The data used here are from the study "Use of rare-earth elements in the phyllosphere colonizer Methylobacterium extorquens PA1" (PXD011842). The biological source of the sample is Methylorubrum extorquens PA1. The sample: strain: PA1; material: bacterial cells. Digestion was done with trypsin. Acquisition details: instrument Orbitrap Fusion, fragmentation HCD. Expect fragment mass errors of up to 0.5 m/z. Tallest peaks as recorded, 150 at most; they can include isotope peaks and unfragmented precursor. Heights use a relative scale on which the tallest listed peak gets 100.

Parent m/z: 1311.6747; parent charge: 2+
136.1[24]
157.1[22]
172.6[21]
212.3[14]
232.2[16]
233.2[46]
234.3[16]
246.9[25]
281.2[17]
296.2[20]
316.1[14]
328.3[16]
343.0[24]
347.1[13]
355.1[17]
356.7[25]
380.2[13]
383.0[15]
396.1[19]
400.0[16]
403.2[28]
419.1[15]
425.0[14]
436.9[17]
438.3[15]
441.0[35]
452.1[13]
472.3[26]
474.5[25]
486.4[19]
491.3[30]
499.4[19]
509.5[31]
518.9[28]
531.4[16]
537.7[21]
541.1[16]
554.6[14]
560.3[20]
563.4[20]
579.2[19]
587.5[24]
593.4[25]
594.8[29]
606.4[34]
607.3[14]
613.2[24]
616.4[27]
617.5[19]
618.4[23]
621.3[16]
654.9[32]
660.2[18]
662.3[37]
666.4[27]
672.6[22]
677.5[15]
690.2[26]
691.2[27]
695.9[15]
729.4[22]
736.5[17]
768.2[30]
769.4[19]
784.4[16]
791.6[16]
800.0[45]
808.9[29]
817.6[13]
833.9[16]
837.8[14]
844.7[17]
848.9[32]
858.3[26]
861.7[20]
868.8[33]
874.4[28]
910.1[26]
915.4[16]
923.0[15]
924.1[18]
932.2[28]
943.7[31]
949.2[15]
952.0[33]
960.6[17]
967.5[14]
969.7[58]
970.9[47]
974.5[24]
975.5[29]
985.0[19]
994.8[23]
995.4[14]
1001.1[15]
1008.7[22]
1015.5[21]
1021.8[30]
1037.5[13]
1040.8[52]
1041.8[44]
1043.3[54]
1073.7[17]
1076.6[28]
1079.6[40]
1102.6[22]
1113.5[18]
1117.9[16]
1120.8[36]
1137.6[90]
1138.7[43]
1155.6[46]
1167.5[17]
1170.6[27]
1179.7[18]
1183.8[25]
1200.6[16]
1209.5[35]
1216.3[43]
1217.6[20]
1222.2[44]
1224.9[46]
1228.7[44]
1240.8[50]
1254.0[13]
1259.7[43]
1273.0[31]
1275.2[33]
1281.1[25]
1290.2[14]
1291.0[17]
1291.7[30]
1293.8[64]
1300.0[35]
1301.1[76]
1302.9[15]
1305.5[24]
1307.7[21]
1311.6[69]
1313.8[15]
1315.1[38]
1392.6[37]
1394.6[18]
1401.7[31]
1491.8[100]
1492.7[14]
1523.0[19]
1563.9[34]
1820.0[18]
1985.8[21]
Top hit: IFETLQAAADAPDAAPPDLVAAALDR (90%)
Chemical formula: C116H184N30O39
Calculated mass: 2621.3337 Da
Precursor mass error: +0.4 ppm
Share of listed intensity explained: 17%
Neutral mass: 2621.335 Da
Fragment annotation: 1491.8: y15 | 1137.6: y11 | 1040.8: y10 | 233.2: a2 | 1228.7: b12 | 1138.7: y11 isotope | 943.7: y9 | 491.3: b4 | 403.2: y3 | 874.4: b8 | 616.4: y6 | 474.5: y4 | 157.1: y1-H2O | 1394.6: y14 | 1820.0: y19 | 1113.5: b11-H2O | 1200.6: a12 | 1302.9: prec-H2O^2 | 1492.7: y15 isotope